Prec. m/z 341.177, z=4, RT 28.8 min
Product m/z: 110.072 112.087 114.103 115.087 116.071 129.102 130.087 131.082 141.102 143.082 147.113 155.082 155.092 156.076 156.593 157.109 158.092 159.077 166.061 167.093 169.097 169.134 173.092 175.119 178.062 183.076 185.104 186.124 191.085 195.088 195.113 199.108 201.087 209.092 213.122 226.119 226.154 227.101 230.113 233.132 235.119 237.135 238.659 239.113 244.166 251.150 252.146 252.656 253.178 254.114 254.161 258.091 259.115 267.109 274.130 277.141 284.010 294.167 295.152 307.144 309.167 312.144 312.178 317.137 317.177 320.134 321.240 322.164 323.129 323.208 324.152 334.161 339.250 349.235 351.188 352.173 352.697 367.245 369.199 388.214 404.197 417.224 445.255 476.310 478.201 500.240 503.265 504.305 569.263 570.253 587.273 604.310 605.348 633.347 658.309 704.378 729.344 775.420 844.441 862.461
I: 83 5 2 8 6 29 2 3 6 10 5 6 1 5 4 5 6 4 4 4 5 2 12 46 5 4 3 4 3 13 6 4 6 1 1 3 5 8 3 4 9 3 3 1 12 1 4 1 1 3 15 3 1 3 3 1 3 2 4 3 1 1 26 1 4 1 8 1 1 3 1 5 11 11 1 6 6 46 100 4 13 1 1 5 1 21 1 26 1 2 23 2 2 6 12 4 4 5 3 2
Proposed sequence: RPLHEAASMGHR
How sure: confident
Modified residues: none; Molecular formula: C56H92N22O16S; Share of listed intensity explained: 73%; Cleavages seen: 10 of 11; Taxon: Homo sapiens; Measured neutral mass: 1360.679 Da; Residues the ladder does not order: R1-P2
Peak labels: 110.072 immonium H, 112.087 immonium R-NH3, 115.087 internal-AA-CO, 131.082 internal-AS-CO, 143.082 internal-AA, 156.593 y2++, 157.109 y1-H2O+, 158.092 y1-NH3+, 159.077 internal-AS, 167.093 internal-GH-CO, 173.092 internal-EA-CO, 175.119 y1+, 183.076 internal-EA-H2O, 185.104 y3++, 195.088 internal-GH, 201.087 internal-EA, 230.113 internal-AAS, 237.135 b2-NH3+, 239.113 internal-HE-CO, 251.150 internal-LH, 252.656 b4++, 254.161 b2+, 267.109 internal-HE, 294.167 y2-H2O+, 295.152 y2-NH3+, 312.178 y2+, 317.177 b5++, 339.250 a3+, 349.235 b3-H2O+, 351.188 y3-H2O+, 352.173 y3-NH3+, 352.697 b6++, 367.245 b3+, 369.199 y3+, 388.214 b7++, 476.310 a4+, 500.240 y4+, 504.305 b4+, 569.263 y5-H2O+, 587.273 y5+, 605.348 a5+, 633.347 b5+, 658.309 y6+, 704.378 b6+, 729.344 y7+, 775.420 b7+, 844.441 b8-H2O+, 862.461 b8+

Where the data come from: The sample analysed here came from Homo sapiens. Sample details: strain: HEK293T; material: cells; method: Q Exactive, data-dependent MS/MS. The proteins were cleaved with trypsin. Fragmentation technique: HCD.